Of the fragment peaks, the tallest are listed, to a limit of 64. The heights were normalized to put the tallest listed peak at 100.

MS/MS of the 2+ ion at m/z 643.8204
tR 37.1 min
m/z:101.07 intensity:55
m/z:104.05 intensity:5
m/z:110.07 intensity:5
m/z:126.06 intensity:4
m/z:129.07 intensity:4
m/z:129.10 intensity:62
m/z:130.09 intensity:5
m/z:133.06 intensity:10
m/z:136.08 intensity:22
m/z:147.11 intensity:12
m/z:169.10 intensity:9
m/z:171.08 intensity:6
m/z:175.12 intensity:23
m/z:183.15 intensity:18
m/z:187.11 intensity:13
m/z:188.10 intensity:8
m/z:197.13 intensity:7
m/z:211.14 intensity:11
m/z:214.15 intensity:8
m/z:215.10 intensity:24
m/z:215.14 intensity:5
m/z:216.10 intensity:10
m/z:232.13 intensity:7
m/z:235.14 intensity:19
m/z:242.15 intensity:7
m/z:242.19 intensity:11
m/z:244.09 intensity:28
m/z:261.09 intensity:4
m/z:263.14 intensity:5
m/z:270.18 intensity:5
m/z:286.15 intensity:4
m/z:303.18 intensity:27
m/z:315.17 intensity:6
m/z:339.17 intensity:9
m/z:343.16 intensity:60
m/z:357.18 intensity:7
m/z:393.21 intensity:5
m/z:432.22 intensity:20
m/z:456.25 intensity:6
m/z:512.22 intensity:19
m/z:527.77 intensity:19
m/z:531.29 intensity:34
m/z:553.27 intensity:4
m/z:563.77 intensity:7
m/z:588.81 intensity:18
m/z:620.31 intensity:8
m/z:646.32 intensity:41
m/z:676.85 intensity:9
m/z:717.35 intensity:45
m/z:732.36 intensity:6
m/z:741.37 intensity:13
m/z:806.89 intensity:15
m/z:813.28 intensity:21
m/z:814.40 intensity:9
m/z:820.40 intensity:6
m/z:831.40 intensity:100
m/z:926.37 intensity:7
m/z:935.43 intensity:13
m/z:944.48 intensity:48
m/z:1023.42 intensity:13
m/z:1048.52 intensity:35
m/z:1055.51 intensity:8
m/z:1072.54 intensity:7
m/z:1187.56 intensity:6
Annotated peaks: {"y1 +R": 175.12, "y2 +Q": 303.18, "y3 +E": 432.22, "y4 +V": 531.29, "y5 +D": 646.32, "y6 +A": 717.35, "y7 +N": 831.40, "y8 +L": 944.48, "y9 +Q": 1072.54, "y10 +D": 1187.56, "b2 +VD": 215.10, "b3 +Q": 343.16, "b4 +L": 456.25, "y2-NH3": 286.15, "y9-NH3": 1055.51, "y9-H2O++": 527.77, "b5-NH3": 553.27, "a2": 187.11, "a3": 315.17, "internal-QL-CO": 214.15, "internal-DQ-CO": 216.10, "internal-QL": 242.15, "internal-DQ": 244.09, "internal-DQL": 357.18, "immonium Q": 101.07}
Putative IDs:
1. VDQLNADVEQR: very high
Modified residues: none
Monoisotopic mass: 1285.6262 Da
Share of listed intensity explained: 57%
Bond coverage: 10 of 10
Neutral mass: 1285.626 Da
Residues the ladder does not order: none

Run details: Species sampled: Giardia lamblia ATCC 50803. Experimental condition: material: trophozoite cells; medium: TYI-S-33; strain: WB-C6; genotype: parental, metronidazole sensitive. The proteins had been digested by trypsin. Spectra were recorded on Q Exactive Plus using HCD fragmentation.